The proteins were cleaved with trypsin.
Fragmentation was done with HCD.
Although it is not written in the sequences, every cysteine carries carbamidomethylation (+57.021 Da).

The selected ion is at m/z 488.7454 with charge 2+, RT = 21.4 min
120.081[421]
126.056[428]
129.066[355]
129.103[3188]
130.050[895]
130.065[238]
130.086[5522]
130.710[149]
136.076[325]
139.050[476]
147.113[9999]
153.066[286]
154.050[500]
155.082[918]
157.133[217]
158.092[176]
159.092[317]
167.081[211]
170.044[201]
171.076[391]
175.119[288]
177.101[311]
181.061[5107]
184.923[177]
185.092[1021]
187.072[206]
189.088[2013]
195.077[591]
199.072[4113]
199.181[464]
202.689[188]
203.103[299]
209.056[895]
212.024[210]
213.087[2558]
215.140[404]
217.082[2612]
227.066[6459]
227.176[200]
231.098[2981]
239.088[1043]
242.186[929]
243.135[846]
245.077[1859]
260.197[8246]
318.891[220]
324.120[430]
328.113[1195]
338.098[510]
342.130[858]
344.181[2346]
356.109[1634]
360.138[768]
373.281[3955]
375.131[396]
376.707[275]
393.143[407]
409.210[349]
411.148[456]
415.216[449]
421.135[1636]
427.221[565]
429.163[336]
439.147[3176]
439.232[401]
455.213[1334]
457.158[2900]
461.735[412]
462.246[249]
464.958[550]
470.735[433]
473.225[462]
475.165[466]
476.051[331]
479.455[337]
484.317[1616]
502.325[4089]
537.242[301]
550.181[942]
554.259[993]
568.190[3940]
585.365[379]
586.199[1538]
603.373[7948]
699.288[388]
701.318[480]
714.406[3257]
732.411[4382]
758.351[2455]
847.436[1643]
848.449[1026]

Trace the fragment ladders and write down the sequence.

Precursor m/z 488.7454, charge 2+, neutral mass 975.476 Da.

y-ion series, C-terminus onward, starting at 19.018 (water plus a proton):
y1 147.113: +128.095 = K
y2 260.197: +113.084 = L/I
y3 373.281: +113.084 = L/I
y4 502.325: +129.044 = E
y5 603.373: +101.048 = T
y6 732.411: +129.038 = E
y7 847.436: +115.025 = maybe D
Subtract the last y ion from the whole peptide (MH+): 129.05 = E

With a proton (1.007) as the starting point, the b ladder from the N-terminus reads:
b2 245.077: +244.070 = a gap (could be D + E, or M(+15.99) + P, in either order)
b4 475.165: +230.088 = a gap (could be E + T, in either order)

Combined: E[115.025 Da]ETELLK. These steps give only the mass of each gap. Mass does not tell L from I, so L stands for either.

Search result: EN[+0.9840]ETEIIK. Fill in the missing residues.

- N[+0.9840]: calculated 115.027, observed 115.025
The peptide's calculated mass is 975.476 Da.

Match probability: 0.98
Marked peaks:
y1-H2O	129.103
y1-NH3	130.086
y1	147.113
II-CO internal	199.181
ET-CO internal	203.103
ET-H2O internal	213.087
EI-CO internal	215.140
a2	217.082
b2-H2O	227.066
II internal	227.176
ET internal	231.098
y2-H2O	242.186
EI internal	243.135
b2	245.077
y2	260.197
ETE-H2O internal	342.130
TEI internal	344.181
b3-H2O	356.109
ETE internal	360.138
y3	373.281
y7-H2O^2+	415.216
b4-H2O	457.158
ETEI internal	473.225
b4	475.165
y4-H2O	484.317
y4	502.325
y5-H2O	585.365
b5-H2O	586.199
y5	603.373
b6-H2O	699.288
y6-H2O	714.406
y6	732.411
y7	847.436